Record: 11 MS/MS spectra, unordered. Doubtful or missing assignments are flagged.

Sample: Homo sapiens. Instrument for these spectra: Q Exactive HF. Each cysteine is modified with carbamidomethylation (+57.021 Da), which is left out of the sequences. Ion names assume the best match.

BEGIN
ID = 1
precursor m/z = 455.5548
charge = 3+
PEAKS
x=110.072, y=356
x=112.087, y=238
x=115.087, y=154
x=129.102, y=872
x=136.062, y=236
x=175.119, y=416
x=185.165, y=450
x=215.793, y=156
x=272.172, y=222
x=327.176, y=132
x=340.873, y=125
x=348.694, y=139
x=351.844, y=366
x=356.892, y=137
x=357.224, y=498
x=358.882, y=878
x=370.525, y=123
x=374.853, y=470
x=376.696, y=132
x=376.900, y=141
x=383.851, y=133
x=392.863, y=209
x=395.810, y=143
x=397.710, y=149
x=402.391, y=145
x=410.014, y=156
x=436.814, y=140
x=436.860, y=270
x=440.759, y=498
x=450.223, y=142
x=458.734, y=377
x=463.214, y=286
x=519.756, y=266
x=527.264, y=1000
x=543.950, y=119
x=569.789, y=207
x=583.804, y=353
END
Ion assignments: none made
ID: no confident match

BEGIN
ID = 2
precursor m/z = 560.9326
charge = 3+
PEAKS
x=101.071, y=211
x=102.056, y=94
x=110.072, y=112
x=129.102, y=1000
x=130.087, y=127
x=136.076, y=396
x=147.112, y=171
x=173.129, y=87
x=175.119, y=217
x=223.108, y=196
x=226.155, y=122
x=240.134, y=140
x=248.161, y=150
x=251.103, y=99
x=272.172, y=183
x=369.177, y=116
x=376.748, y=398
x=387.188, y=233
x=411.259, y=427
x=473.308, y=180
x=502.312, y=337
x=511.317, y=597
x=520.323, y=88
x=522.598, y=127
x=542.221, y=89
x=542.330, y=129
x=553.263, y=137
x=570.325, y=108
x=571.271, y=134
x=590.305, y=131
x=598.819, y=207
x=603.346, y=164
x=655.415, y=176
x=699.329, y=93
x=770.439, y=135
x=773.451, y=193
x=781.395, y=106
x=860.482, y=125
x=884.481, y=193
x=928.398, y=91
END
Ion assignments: 129.102 is y1-H2O, 387.188 is b3, 101.071 is immonium Q, 598.819 is y11-H3PO4++, 884.481 is y8-H3PO4, 473.308 is y4, 655.415 is y6-H3PO4, 147.112 is y1, 248.161 is y2, 240.134 is b2-H2O, 553.263 is b5-H2O, 770.439 is y7-H3PO4, 571.271 is b5, 542.330 is y5-H3PO4, 130.087 is y1-NH3, 369.177 is b3-H2O, 102.056 is immonium E, 699.329 is b6, 928.398 is b8, 542.221 is internal PSQND
ID: KEEPSQNDIS[Phospho]PKTK (0.99)
Modifications: phosphorylation on S10 | Precursor error: -0.5 ppm | Residues the ladder does not order: K1-E3, P4-S5, N7-D8, I9-S10, P11-K12

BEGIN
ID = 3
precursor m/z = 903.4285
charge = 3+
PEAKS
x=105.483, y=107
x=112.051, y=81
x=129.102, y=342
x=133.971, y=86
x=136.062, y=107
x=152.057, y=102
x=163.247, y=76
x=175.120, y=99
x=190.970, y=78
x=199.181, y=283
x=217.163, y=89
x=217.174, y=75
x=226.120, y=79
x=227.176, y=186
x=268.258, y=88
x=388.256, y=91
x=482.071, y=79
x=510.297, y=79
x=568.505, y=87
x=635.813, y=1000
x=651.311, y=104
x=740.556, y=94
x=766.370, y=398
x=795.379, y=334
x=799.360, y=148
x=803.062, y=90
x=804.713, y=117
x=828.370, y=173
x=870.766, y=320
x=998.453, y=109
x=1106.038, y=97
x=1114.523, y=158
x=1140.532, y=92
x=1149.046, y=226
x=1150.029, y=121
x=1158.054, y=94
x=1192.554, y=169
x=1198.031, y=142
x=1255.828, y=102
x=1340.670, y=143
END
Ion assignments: none made
ID: unassigned

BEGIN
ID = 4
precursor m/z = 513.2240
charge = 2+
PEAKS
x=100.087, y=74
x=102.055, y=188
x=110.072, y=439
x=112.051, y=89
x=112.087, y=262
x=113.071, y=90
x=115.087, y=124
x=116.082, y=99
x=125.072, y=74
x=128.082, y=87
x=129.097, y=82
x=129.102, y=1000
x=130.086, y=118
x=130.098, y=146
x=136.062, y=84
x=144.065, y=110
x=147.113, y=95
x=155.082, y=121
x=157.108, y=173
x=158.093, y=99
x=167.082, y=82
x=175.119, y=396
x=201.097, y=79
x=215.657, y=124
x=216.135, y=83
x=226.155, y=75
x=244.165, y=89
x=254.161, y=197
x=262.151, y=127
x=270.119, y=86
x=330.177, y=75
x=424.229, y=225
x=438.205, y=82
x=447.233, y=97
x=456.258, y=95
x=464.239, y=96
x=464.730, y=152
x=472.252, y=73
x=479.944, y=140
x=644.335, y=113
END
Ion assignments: none made
ID: no peptide assigned

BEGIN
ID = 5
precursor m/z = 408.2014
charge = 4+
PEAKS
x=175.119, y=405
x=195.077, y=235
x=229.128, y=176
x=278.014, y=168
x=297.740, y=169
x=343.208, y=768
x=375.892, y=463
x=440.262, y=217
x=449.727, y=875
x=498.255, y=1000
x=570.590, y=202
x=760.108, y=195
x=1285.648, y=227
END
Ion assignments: none made
ID: no confident match

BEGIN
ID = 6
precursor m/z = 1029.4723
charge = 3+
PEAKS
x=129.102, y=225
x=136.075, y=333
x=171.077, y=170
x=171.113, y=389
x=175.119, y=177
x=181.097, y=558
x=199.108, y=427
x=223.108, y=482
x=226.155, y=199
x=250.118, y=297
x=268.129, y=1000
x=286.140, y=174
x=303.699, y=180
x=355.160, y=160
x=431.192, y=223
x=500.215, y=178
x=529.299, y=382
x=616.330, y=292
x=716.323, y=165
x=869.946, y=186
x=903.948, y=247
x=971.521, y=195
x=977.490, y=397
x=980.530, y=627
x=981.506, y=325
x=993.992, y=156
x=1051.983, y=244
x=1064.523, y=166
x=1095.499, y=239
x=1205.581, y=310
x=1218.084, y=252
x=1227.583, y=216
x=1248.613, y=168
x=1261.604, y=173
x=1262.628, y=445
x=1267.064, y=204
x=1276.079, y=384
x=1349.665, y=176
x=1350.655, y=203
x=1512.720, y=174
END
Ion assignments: none made
ID: not identified

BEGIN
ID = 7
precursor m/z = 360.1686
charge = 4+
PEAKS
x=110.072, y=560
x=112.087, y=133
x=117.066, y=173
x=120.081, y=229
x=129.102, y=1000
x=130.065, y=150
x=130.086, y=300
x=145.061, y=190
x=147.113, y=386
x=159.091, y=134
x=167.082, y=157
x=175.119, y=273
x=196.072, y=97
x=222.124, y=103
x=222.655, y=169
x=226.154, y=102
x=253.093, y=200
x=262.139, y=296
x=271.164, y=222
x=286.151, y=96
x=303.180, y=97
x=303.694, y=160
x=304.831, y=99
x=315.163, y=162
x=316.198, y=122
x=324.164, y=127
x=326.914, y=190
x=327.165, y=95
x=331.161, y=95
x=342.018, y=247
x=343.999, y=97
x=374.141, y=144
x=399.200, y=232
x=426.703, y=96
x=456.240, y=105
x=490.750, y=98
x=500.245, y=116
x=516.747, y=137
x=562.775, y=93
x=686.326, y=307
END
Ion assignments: 129.102 is y1-H2O, 110.072 is immonium H, 147.113 is y1, 686.326 is y5, 130.086 is y1-NH3, 262.139 is y2, 399.200 is y3, 159.091 is immonium W, 500.245 is y4, 456.240 is y7++, 490.750 is y8-H3PO4++, 562.775 is y10-H3PO4++
ID: KSGSS[Phospho]PKWTHDK (0.95)
Modifications: phosphorylation on S5 | Precursor error: +0.2 ppm | Residues the ladder does not order: K1-S5, P6-K7

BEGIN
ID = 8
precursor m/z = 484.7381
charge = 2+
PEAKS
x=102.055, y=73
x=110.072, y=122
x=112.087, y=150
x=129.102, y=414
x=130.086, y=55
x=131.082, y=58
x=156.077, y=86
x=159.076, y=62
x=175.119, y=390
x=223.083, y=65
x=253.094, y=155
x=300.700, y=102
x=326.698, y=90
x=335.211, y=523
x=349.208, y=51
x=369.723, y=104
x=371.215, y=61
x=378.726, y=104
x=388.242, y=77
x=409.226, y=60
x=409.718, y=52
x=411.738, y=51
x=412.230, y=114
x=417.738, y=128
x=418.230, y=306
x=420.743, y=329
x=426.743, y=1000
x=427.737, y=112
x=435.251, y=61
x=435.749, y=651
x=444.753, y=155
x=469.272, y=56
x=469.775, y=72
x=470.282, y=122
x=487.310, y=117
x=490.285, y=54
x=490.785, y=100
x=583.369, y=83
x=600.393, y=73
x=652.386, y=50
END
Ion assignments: 435.749 is prec-H3PO4++, 335.211 is y6-H3PO4++, 175.119 is y1, 112.087 is immonium R-NH3, 470.282 is y4-NH3, 487.310 is y4, 378.726 is y7-H3PO4++, 300.700 is y5++, 583.369 is y5-NH3, 388.242 is y3, 600.393 is y5, 371.215 is y3-NH3
ID: NSS[Phospho]IVGRR (0.60) or NS[Phospho]SIVGRR (0.40)
The site of the modification is ambiguous.

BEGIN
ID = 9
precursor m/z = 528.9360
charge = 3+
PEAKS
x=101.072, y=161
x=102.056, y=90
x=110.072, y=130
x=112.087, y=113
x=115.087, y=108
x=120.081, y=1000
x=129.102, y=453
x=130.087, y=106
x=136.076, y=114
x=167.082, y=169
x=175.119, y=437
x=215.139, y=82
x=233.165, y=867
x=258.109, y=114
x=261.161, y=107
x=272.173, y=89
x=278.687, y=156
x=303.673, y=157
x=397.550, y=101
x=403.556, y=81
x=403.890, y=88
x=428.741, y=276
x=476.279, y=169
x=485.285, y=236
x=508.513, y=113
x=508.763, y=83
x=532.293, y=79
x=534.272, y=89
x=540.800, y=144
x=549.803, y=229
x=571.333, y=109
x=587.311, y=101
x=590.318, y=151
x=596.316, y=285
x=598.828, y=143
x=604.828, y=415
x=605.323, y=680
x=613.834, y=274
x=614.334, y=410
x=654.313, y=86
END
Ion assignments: 120.081 is immonium F, 233.165 is a2, 175.119 is y1, 614.334 is b5-NH3, 428.741 is y8-H3PO4++, 613.834 is y11-H3PO4++, 485.285 is y9-H3PO4++, 549.803 is y10-H3PO4++, 101.072 is immonium Q, 278.687 is y4++, 258.109 is internal QE, 112.087 is immonium R-NH3, 261.161 is b2, 102.056 is immonium E, 534.272 is y9++, 654.313 is y11-NH3++
ID: FIQELSGSS[Phospho]PKRR (0.55) or FIQELS[Phospho]GSSPKRR (0.30) or FIQELSGS[Phospho]SPKRR (0.10)
The site of the modification is ambiguous.

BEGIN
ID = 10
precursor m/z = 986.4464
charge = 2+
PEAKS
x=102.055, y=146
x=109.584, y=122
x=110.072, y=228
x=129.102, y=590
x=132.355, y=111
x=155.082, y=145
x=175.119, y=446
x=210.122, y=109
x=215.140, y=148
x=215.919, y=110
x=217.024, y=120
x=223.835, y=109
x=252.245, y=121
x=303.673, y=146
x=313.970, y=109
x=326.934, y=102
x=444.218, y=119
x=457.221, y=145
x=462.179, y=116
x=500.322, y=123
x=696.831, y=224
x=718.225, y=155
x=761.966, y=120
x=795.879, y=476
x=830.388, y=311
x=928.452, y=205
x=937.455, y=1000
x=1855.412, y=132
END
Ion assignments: none made
ID: none found

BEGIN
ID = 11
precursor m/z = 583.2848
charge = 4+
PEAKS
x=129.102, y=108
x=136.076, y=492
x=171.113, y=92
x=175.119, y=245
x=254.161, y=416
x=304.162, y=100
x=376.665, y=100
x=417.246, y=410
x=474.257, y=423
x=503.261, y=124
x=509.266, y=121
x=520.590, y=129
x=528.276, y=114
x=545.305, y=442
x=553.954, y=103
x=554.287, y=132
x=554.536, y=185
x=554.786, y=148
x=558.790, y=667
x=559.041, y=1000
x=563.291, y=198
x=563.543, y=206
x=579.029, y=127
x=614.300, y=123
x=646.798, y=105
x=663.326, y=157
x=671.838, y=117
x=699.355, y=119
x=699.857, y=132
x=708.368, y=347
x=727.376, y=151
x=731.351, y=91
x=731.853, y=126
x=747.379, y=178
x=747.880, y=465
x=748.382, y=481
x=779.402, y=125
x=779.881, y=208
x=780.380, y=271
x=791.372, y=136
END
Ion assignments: 559.041 is prec-H3PO4++++ iso1, 558.790 is prec-H3PO4++++, 136.076 is immonium Y, 545.305 is y4, 474.257 is y11+++, 417.246 is y3, 708.368 is y5, 175.119 is y1, 663.326 is b11-H3PO4++, 727.376 is b12-H3PO4++, 579.029 is prec-NH3++++, 779.402 is y6, 528.276 is y4-NH3, 304.162 is y2
ID: VTRS[Phospho]QEELREDKAYQLER (0.60) or VT[Phospho]RSQEELREDKAYQLER (0.40)
The site of the modification is ambiguous.